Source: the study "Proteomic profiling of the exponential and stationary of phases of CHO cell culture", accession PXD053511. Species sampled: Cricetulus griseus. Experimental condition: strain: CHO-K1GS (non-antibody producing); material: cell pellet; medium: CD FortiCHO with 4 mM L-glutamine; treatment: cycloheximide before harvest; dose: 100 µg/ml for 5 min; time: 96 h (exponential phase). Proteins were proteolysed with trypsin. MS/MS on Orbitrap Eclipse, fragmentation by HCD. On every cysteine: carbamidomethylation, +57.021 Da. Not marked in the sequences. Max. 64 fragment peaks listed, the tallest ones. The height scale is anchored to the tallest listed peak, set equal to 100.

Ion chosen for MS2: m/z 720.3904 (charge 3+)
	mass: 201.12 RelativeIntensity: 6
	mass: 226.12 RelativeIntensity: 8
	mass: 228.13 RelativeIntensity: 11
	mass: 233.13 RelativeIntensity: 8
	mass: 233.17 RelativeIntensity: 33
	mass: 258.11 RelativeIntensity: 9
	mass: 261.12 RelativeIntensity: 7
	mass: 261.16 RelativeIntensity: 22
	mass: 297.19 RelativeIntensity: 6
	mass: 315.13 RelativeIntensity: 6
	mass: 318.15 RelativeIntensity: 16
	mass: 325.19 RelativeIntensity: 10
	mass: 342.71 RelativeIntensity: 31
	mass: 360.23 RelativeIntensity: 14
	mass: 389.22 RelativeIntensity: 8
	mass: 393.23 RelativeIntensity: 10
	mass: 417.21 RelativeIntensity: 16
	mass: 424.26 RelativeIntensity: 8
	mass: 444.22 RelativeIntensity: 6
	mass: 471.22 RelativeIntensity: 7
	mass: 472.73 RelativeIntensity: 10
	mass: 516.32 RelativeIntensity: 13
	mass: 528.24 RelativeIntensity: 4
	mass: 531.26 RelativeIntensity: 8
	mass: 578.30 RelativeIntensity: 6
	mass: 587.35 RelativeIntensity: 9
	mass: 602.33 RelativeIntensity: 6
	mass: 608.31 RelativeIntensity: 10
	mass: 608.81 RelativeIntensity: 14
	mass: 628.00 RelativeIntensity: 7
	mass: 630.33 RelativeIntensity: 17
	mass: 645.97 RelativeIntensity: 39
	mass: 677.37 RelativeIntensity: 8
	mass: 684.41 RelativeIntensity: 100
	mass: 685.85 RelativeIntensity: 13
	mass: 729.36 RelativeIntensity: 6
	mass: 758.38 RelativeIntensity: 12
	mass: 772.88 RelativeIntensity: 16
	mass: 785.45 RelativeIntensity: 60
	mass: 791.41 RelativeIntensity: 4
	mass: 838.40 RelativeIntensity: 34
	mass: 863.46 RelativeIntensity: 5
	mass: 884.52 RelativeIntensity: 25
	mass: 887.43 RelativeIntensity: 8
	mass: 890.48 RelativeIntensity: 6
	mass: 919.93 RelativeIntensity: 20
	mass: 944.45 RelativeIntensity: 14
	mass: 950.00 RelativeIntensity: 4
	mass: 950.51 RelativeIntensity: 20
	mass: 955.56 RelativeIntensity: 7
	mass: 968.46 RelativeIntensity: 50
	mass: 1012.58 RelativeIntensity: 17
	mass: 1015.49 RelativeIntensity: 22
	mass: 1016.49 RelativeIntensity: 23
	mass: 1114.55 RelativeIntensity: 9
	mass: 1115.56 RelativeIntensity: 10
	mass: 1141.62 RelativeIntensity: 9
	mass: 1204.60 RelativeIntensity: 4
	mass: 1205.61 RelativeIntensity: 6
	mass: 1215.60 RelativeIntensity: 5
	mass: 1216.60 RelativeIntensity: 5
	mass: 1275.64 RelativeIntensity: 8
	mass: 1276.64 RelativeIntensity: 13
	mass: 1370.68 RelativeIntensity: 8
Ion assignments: int(VT) at 201.12, int(PAG) at 226.12, int(VQ) at 228.13, a2 at 233.17, int(QE) at 258.11, b2 at 261.16, int(QEG) at 315.13, int(PGY) at 318.15, int(PAGV) at 325.19, y7++ at 342.71, y3 at 360.23, y8++ at 393.23, int(PGYV) at 417.21, int(PAGVV) at 424.26, y5 at 516.32, int(PGYVGG) at 531.26, b5 at 578.30, y6 at 587.35, b6 at 677.37, y7 at 684.41, y8 at 785.45, b8 at 791.41, y9 at 884.52, b9 at 890.48, y20++ at 950.00, y10 at 955.56, y11 at 1012.58, y12 at 1141.62, b12 at 1204.60, b12 isotope at 1205.61, b13 at 1275.64, b13 isotope at 1276.64
Leading candidate: FLPGYVGGVQEGAVTPAGVVNK (almost certain)
Modified residues: none; Precursor mass error: +3.3 ppm; Explained intensity: 54%; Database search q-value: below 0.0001; Protein: 7-dehydrocholesterol reductase (Dhcr7, A0A9J7JLT9); Position in protein: 149-170